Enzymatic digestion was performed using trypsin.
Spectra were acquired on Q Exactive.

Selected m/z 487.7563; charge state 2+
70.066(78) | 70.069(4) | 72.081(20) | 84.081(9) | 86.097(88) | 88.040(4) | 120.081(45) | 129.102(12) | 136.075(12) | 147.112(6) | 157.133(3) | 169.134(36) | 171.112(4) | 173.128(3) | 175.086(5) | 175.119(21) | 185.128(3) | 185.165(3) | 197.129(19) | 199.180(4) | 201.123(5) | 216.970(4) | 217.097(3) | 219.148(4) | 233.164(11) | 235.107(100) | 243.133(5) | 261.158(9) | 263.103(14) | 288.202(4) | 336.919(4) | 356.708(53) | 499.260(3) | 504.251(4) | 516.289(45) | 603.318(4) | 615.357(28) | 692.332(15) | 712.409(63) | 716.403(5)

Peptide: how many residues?
8 residues long.

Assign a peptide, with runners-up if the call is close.
1. DFPVNNLR (high)

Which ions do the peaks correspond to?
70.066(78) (imm. P) | 70.069(4) (none) | 72.081(20) (imm. V) | 84.081(9) (none) | 86.097(88) (imm. L/I) | 88.040(4) (a1) | 120.081(45) (imm. F) | 129.102(12) (none) | 136.075(12) (none) | 147.112(6) (none) | 157.133(3) (none) | 169.134(36) (internal-PV-CO) | 171.112(4) (none) | 173.128(3) (none) | 175.086(5) (none) | 175.119(21) (y1) | 185.128(3) (none) | 185.165(3) (none) | 197.129(19) (internal-PV) | 199.180(4) (none) | 201.123(5) (none) | 216.970(4) (none) | 217.097(3) (none) | 219.148(4) (none) | 233.164(11) (none) | 235.107(100) (a2) | 243.133(5) (none) | 261.158(9) (none) | 263.103(14) (b2) | 288.202(4) (y2) | 336.919(4) (none) | 356.708(53) (y6++) | 499.260(3) (y4-NH3) | 504.251(4) (none) | 516.289(45) (y4) | 603.318(4) (none) | 615.357(28) (y5) | 692.332(15) (none) | 712.409(63) (y6) | 716.403(5) (none)

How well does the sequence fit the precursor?
The m/z calculates to 487.7563, so the error is -0.1 ppm.

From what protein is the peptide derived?
aspartate-semialdehyde dehydrogenase (ASDH, B8BYC9, Thalassiosira pseudonana), residues 29 to 36.

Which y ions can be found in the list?
y1, y2, y4, y5 and y6.

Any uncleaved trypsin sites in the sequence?
No missed sites.